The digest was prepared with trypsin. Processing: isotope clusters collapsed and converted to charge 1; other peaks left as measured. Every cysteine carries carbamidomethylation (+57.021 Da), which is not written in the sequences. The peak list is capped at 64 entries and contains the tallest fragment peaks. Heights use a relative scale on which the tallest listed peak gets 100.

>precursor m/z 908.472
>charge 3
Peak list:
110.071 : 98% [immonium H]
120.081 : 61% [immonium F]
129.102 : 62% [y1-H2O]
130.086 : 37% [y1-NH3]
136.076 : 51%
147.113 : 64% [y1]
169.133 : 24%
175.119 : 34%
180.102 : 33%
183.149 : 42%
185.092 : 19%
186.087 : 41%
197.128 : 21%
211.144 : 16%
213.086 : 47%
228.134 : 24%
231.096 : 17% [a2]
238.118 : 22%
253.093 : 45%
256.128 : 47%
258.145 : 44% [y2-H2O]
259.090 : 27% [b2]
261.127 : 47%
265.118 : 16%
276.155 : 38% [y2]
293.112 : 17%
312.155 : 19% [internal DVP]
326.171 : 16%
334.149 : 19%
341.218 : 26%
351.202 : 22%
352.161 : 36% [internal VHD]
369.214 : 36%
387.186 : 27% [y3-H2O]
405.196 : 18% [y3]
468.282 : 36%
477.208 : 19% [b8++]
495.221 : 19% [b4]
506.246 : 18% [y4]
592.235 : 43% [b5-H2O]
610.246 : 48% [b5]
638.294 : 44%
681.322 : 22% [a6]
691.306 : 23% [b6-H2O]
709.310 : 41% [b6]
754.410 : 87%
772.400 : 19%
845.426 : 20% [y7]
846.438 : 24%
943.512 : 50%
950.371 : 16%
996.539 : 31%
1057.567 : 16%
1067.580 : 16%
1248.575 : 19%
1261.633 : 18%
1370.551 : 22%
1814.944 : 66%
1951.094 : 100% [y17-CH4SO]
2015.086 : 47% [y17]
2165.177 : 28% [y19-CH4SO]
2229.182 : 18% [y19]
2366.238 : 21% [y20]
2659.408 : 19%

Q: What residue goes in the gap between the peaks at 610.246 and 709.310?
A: The spacing comes out at 99.064. That corresponds to valine (V), residue mass 99.068.

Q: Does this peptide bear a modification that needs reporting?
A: Affirmative: oxidation on M8.

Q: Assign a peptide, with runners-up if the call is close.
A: EEVHDVPM[+15.9949]SVIIRPFIPELTEEK
P(correct): 99%
Not ruled out: none close

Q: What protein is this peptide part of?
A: Sulfiredoxin (LOC118262923, A0A2H1VBY6, Spodoptera frugiperda), residues 29 to 51.